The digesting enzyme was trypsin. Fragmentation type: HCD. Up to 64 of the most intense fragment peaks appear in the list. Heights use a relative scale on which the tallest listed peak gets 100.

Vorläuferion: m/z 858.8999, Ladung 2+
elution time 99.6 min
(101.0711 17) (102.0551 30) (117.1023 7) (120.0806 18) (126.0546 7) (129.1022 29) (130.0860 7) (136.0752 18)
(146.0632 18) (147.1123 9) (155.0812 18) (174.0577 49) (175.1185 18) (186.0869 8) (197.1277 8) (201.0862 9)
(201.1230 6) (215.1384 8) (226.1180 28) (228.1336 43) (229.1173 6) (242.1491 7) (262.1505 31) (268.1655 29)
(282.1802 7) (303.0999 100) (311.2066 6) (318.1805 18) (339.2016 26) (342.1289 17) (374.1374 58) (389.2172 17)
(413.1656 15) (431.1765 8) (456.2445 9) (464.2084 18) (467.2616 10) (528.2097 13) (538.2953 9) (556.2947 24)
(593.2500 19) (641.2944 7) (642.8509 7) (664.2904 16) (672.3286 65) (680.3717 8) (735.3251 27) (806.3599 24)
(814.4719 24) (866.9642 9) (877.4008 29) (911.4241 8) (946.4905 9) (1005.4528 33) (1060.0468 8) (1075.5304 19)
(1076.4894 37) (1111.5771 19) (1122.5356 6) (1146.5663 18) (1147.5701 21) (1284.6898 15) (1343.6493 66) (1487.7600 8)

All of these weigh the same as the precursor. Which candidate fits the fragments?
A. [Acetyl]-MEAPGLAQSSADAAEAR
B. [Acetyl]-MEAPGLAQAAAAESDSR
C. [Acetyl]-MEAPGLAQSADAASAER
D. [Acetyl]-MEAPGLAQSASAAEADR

Best fit: B
Totals of matched b and y ions: 11 for A, 18 for B, 11 for C and 11 for D.

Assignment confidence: 0.99
Fragment assignments:
- imm(Q), 101.07
- imm(E), 102.06
- a1, 146.06
- internal PG, 155.08
- b1, 174.06
- y1, 175.12
- internal EA, 201.09
- internal APG, 226.12
- internal GLA, 242.15
- y2, 262.15
- internal PGL, 268.17
- b2, 303.10
- internal APGL, 339.20
- b3, 374.14
- y4, 464.21
- internal PGLAQ, 467.26
- b5, 528.21
- internal PGLAQA, 538.30
- y5, 593.25
- b6, 641.29
- y6, 664.29
- y14++, 672.33
- y7, 735.33
- y8, 806.36
- y9, 877.40
- b9, 911.42
- y10, 1005.45
- y11, 1076.49
- y14, 1343.65